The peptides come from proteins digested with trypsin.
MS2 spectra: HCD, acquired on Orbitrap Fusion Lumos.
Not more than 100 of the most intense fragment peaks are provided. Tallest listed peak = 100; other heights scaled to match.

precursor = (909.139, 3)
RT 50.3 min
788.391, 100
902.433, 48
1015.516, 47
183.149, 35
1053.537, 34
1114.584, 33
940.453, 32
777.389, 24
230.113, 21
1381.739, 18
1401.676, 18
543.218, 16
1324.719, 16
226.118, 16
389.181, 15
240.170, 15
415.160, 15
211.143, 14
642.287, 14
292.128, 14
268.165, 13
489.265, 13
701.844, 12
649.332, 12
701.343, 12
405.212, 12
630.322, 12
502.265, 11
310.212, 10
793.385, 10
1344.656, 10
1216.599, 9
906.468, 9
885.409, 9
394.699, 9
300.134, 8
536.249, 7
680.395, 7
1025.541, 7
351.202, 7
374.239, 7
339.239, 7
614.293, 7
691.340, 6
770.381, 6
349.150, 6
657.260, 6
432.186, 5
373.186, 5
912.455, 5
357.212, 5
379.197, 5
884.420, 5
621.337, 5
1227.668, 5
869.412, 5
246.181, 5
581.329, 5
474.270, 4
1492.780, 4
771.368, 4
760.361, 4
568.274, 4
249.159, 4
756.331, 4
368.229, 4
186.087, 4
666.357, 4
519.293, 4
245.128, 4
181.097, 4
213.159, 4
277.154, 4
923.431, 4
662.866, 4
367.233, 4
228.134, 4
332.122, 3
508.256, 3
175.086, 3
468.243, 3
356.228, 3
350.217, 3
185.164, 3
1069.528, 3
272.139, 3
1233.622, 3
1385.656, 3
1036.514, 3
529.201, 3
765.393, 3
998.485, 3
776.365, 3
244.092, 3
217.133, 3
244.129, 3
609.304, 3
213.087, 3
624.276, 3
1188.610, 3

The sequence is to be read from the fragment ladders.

The neutral mass of the precursor (m/z 909.139, 3+) is 2724.395 Da.

The y series goes from the C-terminus, and its starting value is water plus a proton (19.018):
y2 246.181: +227.163 = maybe K + V; order not shown
y3 374.239: +128.058 = Q
y4 489.265: +115.026 = D
y 691.340: +202.075 = maybe A + M, or D + S; order not shown
y 788.391: +97.051 = P
y 902.433: +114.042 = N
y 1015.516: +113.083 = L/I
y 1114.584: +99.068 = V
y 1227.668: +113.084 = L/I
y 1324.719: +97.051 = P
y 1381.739: +57.020 = G
The whole peptide (MH+) lies 1343.66 above the last y ion, matching residues not identified by this step

The b ladder begins at 1.007 (a proton) and is read from the N-terminus:
b2 245.128: +244.121 = maybe F + P, or L/I + M; order not shown
b3 373.186: +128.058 = Q
b4 536.249: +163.063 = Y
b5 649.332: +113.083 = L/I
b6 777.389: +128.057 = Q
b7 940.453: +163.064 = Y
b8 1053.537: +113.084 = L/I
b9 1216.599: +163.062 = Y
b10 1344.656: +128.057 = Q
b11 1401.676: +57.020 = G

What the steps support is <gap 244.121>QYLQYLYQGPLVLNP<gap 202.075>DQ<gap 227.163>; they leave the rest open. Any L could be I.

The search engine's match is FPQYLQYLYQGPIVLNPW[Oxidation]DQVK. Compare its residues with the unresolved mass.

244.121: FP, 244.121 by calculation
202.075: W[Oxidation], 202.074 by calculation
227.163: VK, 227.163 by calculation
Calculated mass 2724.395 Da; observed 2724.395 Da.

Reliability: very likely, 90%
Marked peaks: 183.149 [internal PI-CO], 185.164 [internal IV-CO], 186.087 [internal QG], 211.143 [internal PI], 213.159 [internal IV], 217.133 [a2], 226.118 [internal PQ], 228.134 [internal LN], 244.092 [internal DQ], 245.128 [b2], 246.181 [y2], 249.159 [internal YL-CO], 268.165 [internal GPI], 272.139 [internal PW[Oxidation]-CO], 277.154 [internal YL], 292.128 [internal QY], 300.134 [internal PW[Oxidation]], 310.212 [internal PIV], 349.150 [internal YQG], 356.228 [y3-H2O], 357.212 [y3-NH3], 367.233 [internal GPIV], 373.186 [b3], 374.239 [y3], 389.181 [internal PQY], 394.699 [y6 2+], 405.212 [internal QYL], 415.160 [internal PW[Oxidation]D], 489.265 [y4], 502.265 [internal PQYL], 508.256 [a4], 529.201 [internal NPW[Oxidation]D], 536.249 [b4], 543.218 [internal PW[Oxidation]DQ], 568.274 [internal YLQY], 621.337 [a5], 630.322 [internal PQYLQ], 642.287 [internal PW[Oxidation]DQV], 649.332 [b5], 662.866 [y11 2+], 691.340 [y5], 760.361 [b6-NH3], 770.381 [y6-H2O], 771.368 [y6-NH3], 777.389 [b6], 788.391 [y6], 793.385 [internal PQYLQY], 884.420 [y7-H2O], 885.409 [y7-NH3], 902.433 [y7], 912.455 [a7], 923.431 [b7-NH3], 940.453 [b7], 998.485 [y8-NH3], 1015.516 [y8], 1025.541 [a8], 1036.514 [b8-NH3], 1053.537 [b8], 1114.584 [y9], 1188.610 [a9], 1216.599 [b9], 1227.668 [y10], 1324.719 [y11], 1344.656 [b10], 1381.739 [y12], 1401.676 [b11], 1492.780 [y13-NH3]